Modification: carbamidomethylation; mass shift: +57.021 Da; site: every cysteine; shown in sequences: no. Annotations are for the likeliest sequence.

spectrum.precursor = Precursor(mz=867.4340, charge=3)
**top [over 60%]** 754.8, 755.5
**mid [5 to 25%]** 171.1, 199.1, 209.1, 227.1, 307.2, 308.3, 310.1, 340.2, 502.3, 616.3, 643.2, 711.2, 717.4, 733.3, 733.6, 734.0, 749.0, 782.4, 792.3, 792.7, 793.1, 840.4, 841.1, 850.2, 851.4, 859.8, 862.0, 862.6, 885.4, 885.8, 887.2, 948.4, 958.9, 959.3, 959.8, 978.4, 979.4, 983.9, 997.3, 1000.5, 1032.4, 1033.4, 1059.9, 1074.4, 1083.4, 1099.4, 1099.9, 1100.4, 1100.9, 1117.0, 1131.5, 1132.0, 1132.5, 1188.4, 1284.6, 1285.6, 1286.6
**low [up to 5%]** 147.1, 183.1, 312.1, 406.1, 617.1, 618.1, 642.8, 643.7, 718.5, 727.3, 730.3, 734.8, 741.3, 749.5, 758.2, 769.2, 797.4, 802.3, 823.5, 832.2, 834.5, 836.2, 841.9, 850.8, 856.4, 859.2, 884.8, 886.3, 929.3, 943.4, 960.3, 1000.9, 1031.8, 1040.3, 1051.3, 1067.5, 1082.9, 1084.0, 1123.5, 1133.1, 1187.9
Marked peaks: 147.1: y1+; 199.1: a2+; 209.1: b2-H2O+; 227.1: b2+; 307.2: y2+; 312.1: a3+; 340.2: b3+; 406.1: y3+; 616.3: y5+; 617.1: y5+ isotope; 642.8: y11++; 717.4: y6+; 718.5: y6+ isotope; 754.8: b13-H2O++ or y19+++; 832.2: b7+; 885.8: b15++; 959.3: y8+; 1032.4: y17++ or b18-H2O++; 1131.5: y19++; 1284.6: y11+
Assignment: EPLPTM[Oxidation]FSM[Oxidation]LHPLDEITPLVCK
Match confidence: very strong
Next best: none
Modified residues: oxidation on M6 and oxidation on M9; Elemental formula: C116H186N26O35S3; Mass error: +2.5 ppm; Intensity explained: 31%; Backbone bonds with an ion: 11 of 21; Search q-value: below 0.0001; Source protein: Anaphase-promoting complex subunit 1 (Anapc1, P53995); Position in protein: 205-226; Observed mass: 2599.280 Da; Stretches of unproven order: E1-P2, P4-F7, S8-H11, P12-D14, P18-L19

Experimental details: organism=Mus musculus. Protease used: trypsin. Setup: Orbitrap Fusion Lumos, HCD. The fragment scans are low resolution (about ±0.5 m/z).